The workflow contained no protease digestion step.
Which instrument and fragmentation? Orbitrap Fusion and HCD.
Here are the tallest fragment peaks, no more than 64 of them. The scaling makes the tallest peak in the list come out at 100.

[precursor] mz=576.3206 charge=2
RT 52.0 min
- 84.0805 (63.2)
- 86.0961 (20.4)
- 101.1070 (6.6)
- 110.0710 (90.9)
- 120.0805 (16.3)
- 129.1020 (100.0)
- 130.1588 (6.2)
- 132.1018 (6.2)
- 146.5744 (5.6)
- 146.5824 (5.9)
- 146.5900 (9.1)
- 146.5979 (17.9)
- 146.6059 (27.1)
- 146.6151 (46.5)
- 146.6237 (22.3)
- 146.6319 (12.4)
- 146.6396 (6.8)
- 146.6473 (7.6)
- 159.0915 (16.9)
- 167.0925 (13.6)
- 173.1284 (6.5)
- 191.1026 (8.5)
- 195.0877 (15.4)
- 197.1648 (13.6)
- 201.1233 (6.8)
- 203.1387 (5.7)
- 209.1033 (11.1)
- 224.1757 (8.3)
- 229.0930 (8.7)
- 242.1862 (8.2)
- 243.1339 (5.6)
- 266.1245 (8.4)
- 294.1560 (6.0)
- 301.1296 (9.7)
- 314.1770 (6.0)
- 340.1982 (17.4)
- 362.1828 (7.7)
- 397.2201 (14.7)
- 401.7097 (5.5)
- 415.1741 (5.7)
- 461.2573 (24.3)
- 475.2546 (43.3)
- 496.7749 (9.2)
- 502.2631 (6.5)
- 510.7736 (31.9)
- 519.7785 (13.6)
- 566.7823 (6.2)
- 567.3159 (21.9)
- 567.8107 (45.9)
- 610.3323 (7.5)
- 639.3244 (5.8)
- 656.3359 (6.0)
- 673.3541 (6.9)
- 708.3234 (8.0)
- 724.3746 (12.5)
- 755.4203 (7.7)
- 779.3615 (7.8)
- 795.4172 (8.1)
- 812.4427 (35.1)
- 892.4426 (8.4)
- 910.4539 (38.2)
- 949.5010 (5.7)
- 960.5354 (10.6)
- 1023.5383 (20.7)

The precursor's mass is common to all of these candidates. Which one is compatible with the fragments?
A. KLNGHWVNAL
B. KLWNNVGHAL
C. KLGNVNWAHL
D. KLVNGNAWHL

B, peptide KLWNNVGHAL. b and y ion matches: 8 for A, 14 for B, 7 for C and 5 for D.

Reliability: 99%
Annotation: 132.1018 = y1, 203.1387 = y2, 340.1982 = y3, 397.2201 = y4, 610.3323 = y6, 724.3746 = y7, 910.4539 = y8, 1023.5383 = y9, 242.1862 = b2, 755.4203 = b6, 812.4427 = b7, 949.5010 = b8, 475.2546 = b8²⁺, 510.7736 = b9²⁺, 224.1757 = b2-H2O, 639.3244 = b5-NH3, 795.4172 = b7-NH3, 502.2631 = b9-NH3²⁺, 101.1070 = a1, 567.3159 = parent-H2O²⁺, 567.8107 = parent-NH3²⁺, 167.0925 = GH-CO internal, 195.0877 = GH internal, 209.1033 = HA internal, 229.0930 = NN internal, 266.1245 = GHA internal, 294.1560 = VGH internal, 301.1296 = WN internal, 415.1741 = WNN internal, 84.0805 = imm K-NH3, 86.0961 = imm L/I, 110.0710 = imm H, 159.0915 = imm W